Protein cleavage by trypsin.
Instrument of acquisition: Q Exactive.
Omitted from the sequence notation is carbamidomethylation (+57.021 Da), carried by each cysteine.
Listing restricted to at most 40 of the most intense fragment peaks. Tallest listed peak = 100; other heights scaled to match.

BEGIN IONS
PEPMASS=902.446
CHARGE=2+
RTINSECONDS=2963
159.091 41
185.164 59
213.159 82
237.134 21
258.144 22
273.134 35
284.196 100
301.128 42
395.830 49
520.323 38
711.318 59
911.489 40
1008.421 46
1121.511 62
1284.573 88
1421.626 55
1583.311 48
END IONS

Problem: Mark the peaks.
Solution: y8 at 1008.421 | y9 +L at 1121.511 | y10 +Y at 1284.573 | y11 +H at 1421.626 | y11++ at 711.318 | b2 +VI at 213.159 | b3 +A at 284.196 | b5 +VH at 520.323 | b8 +YLD at 911.489 | y2-H2O at 258.144 | a2 at 185.164 | int. VH at 237.134 | int. HY-CO at 273.134 | int. HY at 301.128 | immonium W at 159.091

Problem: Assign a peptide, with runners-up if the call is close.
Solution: VIAVHYLDSTDQWEK
How sure: 0.99

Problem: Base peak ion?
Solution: m/z 284.196, ion b3, the first 3 residues (VIA), charge 1+.